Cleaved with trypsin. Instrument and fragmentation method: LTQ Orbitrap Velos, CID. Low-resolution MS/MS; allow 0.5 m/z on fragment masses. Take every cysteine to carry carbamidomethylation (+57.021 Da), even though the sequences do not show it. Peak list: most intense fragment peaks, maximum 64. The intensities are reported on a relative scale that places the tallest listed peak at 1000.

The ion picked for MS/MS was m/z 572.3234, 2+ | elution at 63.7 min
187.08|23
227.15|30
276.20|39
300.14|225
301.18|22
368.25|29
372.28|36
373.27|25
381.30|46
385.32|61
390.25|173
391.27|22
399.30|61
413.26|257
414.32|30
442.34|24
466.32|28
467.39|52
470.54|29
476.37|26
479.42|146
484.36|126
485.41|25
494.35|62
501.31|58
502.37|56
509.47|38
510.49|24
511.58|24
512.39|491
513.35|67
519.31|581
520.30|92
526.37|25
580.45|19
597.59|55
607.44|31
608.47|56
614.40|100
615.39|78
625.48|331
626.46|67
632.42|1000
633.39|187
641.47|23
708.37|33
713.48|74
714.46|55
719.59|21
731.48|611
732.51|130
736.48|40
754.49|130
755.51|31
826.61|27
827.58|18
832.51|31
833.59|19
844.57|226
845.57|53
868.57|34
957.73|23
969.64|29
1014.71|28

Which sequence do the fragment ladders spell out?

Neutral precursor mass: 1142.632 Da, from m/z 572.3234 at charge 2+.

Here is the y series, read from the C-terminus and starting from water plus a proton (19.018):
y2 276.20: +257.18 = a gap that may be A + W, or C(+57.02) + P, or E + K/Q, or R + T (this step gives no order)
y3 390.25: +114.05 = N
y4 519.31: +129.06 = E
y5 632.42: +113.11 = L/I
y6 731.48: +99.06 = V
y7 844.57: +113.09 = L/I
y8 957.73: +113.16 = L/I
End of the y ladder to MH+: 185.91 = a gap that may be W, or A + D, or E + G, or S + V (this step gives no order)

The b series is read from the N-terminus and starts from a proton (1.007):
b 187.08: +186.07 = a gap that may be W, or A + D, or E + G, or S + V (this step gives no order)
b 300.14: +113.06 = L/I
b 413.26: +113.12 = L/I
b 512.39: +99.13 = V
b 625.48: +113.09 = L/I
b 754.49: +129.01 = E
b 868.57: +114.08 = N
b 969.64: +101.07 = T
Remainder from the last b ion to MH+ minus water: 155.99 = R

The steps fix [gap 186.07]LLVLENTR, where a mass stands for residues that they leave open. Leu and Ile weigh the same, so both are written L.

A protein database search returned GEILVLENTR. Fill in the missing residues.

The gap of 186.07 is GE, calculated 186.064.
The whole peptide comes to 1142.630 Da, against 1142.632 measured.

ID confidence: confident
Ions assigned: b(2) = 187.08, y(2) = 276.20, b(3) = 300.14, y(3)-H2O = 372.28, a(4) = 385.32, y(3) = 390.25, y(3)+i = 391.27, b(4) = 413.26, b(4)+i = 414.32, y(8)²⁺ = 479.42, a(5) = 484.36, b(5)-H2O = 494.35, y(4)-H2O = 501.31, b(5) = 512.39, b(5)+i = 513.35, y(4) = 519.31, y(4)+i = 520.30, b(6)-H2O = 607.44, y(5)-H2O = 614.40, b(6) = 625.48, b(6)+i = 626.46, y(5) = 632.42, y(5)+i = 633.39, y(6)-H2O = 713.48, y(6) = 731.48, y(6)+i = 732.51, b(7)-H2O = 736.48, b(7) = 754.49, b(7)+i = 755.51, y(7)-H2O = 826.61, y(7) = 844.57, y(7)+i = 845.57, b(8) = 868.57, y(8) = 957.73, b(9) = 969.64